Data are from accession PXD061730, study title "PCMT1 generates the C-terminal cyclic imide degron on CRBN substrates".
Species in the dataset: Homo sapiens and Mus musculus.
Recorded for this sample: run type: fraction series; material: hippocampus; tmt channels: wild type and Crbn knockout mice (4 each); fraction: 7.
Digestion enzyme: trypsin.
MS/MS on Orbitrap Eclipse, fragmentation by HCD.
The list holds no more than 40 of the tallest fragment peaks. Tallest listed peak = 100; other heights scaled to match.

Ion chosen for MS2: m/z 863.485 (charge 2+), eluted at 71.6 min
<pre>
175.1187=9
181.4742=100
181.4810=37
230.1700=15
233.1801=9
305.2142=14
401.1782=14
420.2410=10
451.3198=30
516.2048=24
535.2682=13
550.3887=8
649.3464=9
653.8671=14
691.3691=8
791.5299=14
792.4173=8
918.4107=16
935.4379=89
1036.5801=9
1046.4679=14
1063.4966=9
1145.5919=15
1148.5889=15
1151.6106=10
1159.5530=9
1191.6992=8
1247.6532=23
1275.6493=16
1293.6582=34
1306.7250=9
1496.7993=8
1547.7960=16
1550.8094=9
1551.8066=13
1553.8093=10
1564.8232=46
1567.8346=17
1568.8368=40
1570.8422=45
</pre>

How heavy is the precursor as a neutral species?
A neutral mass of 1724.955 Da follows from (m/z − 1.00728) × 2.

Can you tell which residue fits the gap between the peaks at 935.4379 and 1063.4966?
Difference 128.0587, in line with glutamine (Q) (residue mass 128.0586).

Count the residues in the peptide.
Residues: 9.

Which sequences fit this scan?
1. (tmtpro)-DDREDQLVK(tmtpro) (0.99)

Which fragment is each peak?
305.2142,cleaved tag
401.1782,internal-DRE
420.2410,b1
451.3198,y1
516.2048,internal-DRED
535.2682,b2
550.3887,y2
653.8671,y8(2+)
691.3691,b3
791.5299,y4
918.4107,b5-NH3
935.4379,b5
1046.4679,b6-NH3
1063.4966,b6
1159.5530,b7-NH3
1191.6992,y7
1247.6532,a8
1275.6493,b8
1306.7250,y8

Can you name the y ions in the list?
y1, y2, y4, y7 and y8.

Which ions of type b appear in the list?
b1, b2, b3, b5, b6 and b8.